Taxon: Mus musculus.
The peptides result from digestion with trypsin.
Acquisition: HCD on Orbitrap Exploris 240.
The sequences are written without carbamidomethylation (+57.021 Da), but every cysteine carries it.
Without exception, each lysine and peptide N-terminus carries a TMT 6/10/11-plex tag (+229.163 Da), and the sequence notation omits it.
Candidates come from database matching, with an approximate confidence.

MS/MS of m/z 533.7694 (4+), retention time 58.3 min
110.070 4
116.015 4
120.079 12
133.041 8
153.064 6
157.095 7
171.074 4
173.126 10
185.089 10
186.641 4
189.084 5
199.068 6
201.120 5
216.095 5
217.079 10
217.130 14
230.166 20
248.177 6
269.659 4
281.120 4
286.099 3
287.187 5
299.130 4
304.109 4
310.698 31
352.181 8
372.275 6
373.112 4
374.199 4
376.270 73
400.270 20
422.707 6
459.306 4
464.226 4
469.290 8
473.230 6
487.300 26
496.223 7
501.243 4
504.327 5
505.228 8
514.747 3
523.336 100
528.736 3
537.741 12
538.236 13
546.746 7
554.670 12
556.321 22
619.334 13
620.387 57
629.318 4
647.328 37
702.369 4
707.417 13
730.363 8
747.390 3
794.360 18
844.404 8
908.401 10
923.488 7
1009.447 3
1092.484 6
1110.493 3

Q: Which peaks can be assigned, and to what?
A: {"120.079": "Imm-F", "133.041": "Imm-C(cam)", "157.095": "int(SP-CO)", "173.126": "int(IS-CO)", "185.089": "int(SP)", "189.084": "int(SE-CO)", "199.068": "int(SE-H2O)", "201.120": "int(IS)", "216.095": "int(NT)", "217.079": "int(SE)", "230.166": "whole tag", "286.099": "int(SES-H2O)", "287.187": "b1", "304.109": "int(SES)", "310.698": "y3++", "372.275": "a2", "376.270": "y1", "400.270": "b2", "459.306": "a3", "469.290": "b3-H2O", "487.300": "b3", "523.336": "y2", "619.334": "a4", "620.387": "y3", "629.318": "b4-H2O", "647.328": "b4", "707.417": "y4", "730.363": "b5-CH4SO", "794.360": "b5", "844.404": "b6-CH4SO", "908.401": "b6", "923.488": "y6", "1009.447": "b7", "1092.484": "b8-H2O", "1110.493": "b8"}

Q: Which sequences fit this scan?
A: GISCM[Oxidation]NTTVSESPFK
Certainty: near certain, 99%

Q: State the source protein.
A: Inorganic pyrophosphatase (Ppa1, Q9D819), residues 239 to 253.

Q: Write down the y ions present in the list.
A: y1, y2, y3, y4 and y6.

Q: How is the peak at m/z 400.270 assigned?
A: Ion: b2. m/z: 400.270. Corresponds to the first 2 residues (GI), charge 1+.